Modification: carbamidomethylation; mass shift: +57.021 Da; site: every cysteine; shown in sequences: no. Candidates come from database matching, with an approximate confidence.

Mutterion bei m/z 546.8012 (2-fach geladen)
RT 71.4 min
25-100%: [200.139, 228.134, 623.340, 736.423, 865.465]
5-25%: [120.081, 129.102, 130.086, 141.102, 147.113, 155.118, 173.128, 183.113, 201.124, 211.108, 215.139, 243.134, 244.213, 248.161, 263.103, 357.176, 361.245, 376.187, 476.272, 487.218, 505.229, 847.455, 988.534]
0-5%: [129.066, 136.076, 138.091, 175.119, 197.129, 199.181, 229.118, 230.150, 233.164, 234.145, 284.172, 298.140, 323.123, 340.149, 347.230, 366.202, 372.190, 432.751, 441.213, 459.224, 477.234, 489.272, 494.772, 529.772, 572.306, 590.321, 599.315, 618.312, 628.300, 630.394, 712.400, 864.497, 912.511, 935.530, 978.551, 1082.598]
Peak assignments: 147.113 -> y(1)+, 248.161 -> y(2)+, 361.245 -> y(3)+, 476.272 -> y(4)+, 623.340 -> y(5)+, 736.423 -> y(6)+, 865.465 -> y(7)+, 978.551 -> y(8)+, 228.134 -> b(2)+, 357.176 -> b(3)+, 129.102 -> y(1)-H2O+, 130.086 -> y(1)-NH3+, 230.150 -> y(2)-H2O+, 847.455 -> y(7)-H2O+, 211.108 -> b(2)-NH3+, 340.149 -> b(3)-NH3+, 599.315 -> b(5)-H2O+, 200.139 -> a(2)+, 197.129 -> int IT-H2O, 201.124 -> int DI-CO, 215.139 -> int IT, 229.118 -> int DI, 243.134 -> int LE, 263.103 -> int FD, 376.187 -> int IFD, 477.234 -> int FDIT, 489.272 -> int IFDI, 505.229 -> int EIFD, 120.081 -> Imm-F
Shortlist:
* NLEIFDITK | confident, 99%
Mods: none; Chemical formula: C50H81N11O16; Calculated mass: 1091.5863 Da; Mass error: +1.4 ppm; Explained intensity: 73%; Bond coverage: 8 of 8; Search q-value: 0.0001; Measured neutral mass: 1091.588 Da; Order taken from the database: none

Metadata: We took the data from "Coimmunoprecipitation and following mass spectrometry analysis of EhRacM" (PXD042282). Sample from Entamoeba histolytica HM-1:IMSS. Conditions of this sample: strain: HM-1:IMSS; material: trophozoites; genotype: HA-EhRacM overexpression; treatment: DSP crosslinking; medium: BIS medium; extract: anti-HA co-immunoprecipitation eluate. Proteolytic enzyme: trypsin. Acquisition instrument: Orbitrap Fusion Lumos.